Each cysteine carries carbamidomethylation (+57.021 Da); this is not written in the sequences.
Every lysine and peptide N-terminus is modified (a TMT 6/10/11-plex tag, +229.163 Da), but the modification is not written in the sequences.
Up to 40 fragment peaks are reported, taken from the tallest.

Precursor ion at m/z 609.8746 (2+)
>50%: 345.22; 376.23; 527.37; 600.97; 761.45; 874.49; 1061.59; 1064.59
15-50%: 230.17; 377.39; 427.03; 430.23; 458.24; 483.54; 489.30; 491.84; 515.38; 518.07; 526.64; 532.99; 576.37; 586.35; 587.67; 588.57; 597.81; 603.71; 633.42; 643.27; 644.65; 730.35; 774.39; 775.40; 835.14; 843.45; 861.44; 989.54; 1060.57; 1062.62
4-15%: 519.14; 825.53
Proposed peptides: {"DIGQSIK": "99%"}
Mods: only the fixed ones
Molecular formula: C48[13C]8H97N11[15N]2O16
Precursor error: -3.2 ppm
Explained intensity: 42%
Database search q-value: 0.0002
Stretches of unproven order: none
Marked peaks: 600.97: p-H2O^2+, 761.45: y5, 345.22: b1, 376.23: y1, 874.49: y6, 576.37: y3, 643.27: b4, 843.45: b6, 458.24: b2, 730.35: b5, 430.23: a2, 489.30: y2, 515.38: b3, 825.53: b6-H2O

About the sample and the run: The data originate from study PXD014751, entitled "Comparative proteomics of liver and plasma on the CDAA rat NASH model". The sample derives from Rattus norvegicus. Conditions of this sample: strain: Han Wistar (RjHan:WI); time: 12 weeks on diet; diet: CDAA and CSAA animals mixed in one TMT plex. The sample was digested using trypsin. The peptide ions were fragmented by CID; the mass spectrometer was Orbitrap Fusion Lumos. Expect fragment mass errors of up to 0.5 m/z.